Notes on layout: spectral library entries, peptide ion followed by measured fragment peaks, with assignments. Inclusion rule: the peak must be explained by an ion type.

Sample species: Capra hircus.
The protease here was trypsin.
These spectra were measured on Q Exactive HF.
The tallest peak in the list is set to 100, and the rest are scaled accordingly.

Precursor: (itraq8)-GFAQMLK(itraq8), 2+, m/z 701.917
101.0713	9	Imm-Q
104.0528	11	Imm-M
200.1032	11	internal AQ
305.2080	21	whole tag
362.2296	68	b1
451.3135	50	y1
481.3033	53	a2
509.2989	64	b2
552.3398	12	a3
564.3976	19	y2
580.3364	53	b3
680.3986	16	a4
695.4379	13	y3
708.3936	100	b4
806.4660	7	y4-17
811.4356	19	a5
839.4354	49	b5
894.5396	9	y5
952.5221	22	b6
Assignment confidence: 0.99

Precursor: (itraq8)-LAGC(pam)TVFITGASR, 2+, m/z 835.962
112.0873	11	Imm-R-17
175.1187	40	y1
245.1252	10	y2-17
390.2098	13	y4
390.2983	22	a1
418.2928	81	b1
474.2306	10	y5-17
489.3296	17	b2
491.2571	20	y5
604.3428	16	y6
751.4064	30	y7
803.4301	13	b5-18
821.4447	13	b5
850.4805	18	y8
920.5114	12	b6
951.5220	17	y9
1067.5768	16	b7
1125.5714	12	y10
1182.5972	53	y11
1253.6284	100	y12
Assignment confidence: 0.90